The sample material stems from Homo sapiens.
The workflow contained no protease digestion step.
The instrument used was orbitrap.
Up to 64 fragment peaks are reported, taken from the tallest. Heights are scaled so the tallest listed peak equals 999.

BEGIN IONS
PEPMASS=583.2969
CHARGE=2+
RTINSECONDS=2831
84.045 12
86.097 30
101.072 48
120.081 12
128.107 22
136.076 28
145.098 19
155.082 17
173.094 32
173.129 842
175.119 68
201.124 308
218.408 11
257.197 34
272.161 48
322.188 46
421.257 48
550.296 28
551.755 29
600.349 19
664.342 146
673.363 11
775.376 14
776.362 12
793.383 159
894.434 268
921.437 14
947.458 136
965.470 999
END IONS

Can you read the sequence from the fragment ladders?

Taking the precursor at m/z 583.2969 with its charge of 2+, we get a neutral mass of 1164.579 Da.

y ions in order from the C-terminus, measured from water plus a proton (19.018):
y1 175.119: +156.101 = R
y2 322.188: +147.069 = F
y3 421.257: +99.069 = V
y4 550.296: +129.039 = E
y5 664.342: +114.046 = N
y6 793.383: +129.041 = E
y7 894.434: +101.051 = T
y8 965.470: +71.036 = A
Gap from the last y ion to MH+: 200.12 = a gap that could be L/I + S, or T + V

b ions read from the N-terminal end; the starting point is a proton (1.007):
b2 201.124: +200.117 = a gap that could be L/I + S, or T + V
b3 272.161: +71.037 = A

Result: [200.117 Da]ATENEVFR, incomplete where a mass is shown.

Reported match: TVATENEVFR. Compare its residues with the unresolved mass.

- TV: calculated 200.116, observed 200.117
Total: 1164.578 Da calculated, 1164.579 Da from the precursor.

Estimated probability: 99%
Fragment annotation: 84.045 = E-18 immonium, 120.081 = F immonium, 145.098 = int(AT-28), 155.082 = int(AT-18), 173.094 = int(AT), 173.129 = a2, 175.119 = y1, 201.124 = b2, 272.161 = b3, 322.188 = y2, 421.257 = y3, 550.296 = y4, 664.342 = y5, 775.376 = y6-18, 776.362 = y6-17, 793.383 = y6, 894.434 = y7, 947.458 = y8-18, 965.470 = y8